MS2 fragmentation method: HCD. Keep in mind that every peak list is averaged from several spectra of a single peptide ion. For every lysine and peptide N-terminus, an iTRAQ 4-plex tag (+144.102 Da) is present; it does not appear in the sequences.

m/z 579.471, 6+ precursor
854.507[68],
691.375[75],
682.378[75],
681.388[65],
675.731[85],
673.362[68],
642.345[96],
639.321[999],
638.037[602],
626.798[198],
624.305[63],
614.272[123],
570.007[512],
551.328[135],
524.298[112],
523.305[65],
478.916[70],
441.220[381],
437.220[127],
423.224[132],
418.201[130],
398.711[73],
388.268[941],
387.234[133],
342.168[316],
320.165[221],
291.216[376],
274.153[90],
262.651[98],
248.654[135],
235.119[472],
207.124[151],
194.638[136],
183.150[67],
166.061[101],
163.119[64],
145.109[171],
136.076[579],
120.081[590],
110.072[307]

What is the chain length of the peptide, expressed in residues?
A total of 24 residues.

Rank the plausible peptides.
ELHDPHYFS(ph)PIGFPHKRPHFLYPK
Match confidence: 98%

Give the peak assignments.
291.216 y1
388.268 y2
194.638 y2++
551.328 y3
523.305 y7++
854.507 y11++
570.007 y11+++
638.037 y13+++
675.731 y14+++
274.153 b1
387.234 b2
524.298 b3
262.651 b3++
639.321 b4
320.165 b4++
437.220 b6++
626.798 b9-H3PO4++
207.124 internal PH-CO
235.119 internal PH
110.072 imm. H
120.081 imm. F
136.076 imm. Y
145.109 tag ion

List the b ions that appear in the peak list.
b1, b2, b3, b4 and b6.

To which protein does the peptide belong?
Clusterin (Clu, Q06890), residues 198 to 221.

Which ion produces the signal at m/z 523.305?
Ion y7++ is the peak at m/z 523.305: the last 7 residues (PHFLYPK), charge 2+.

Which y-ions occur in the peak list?
y1, y2, y3, y7, y11, y13 and y14.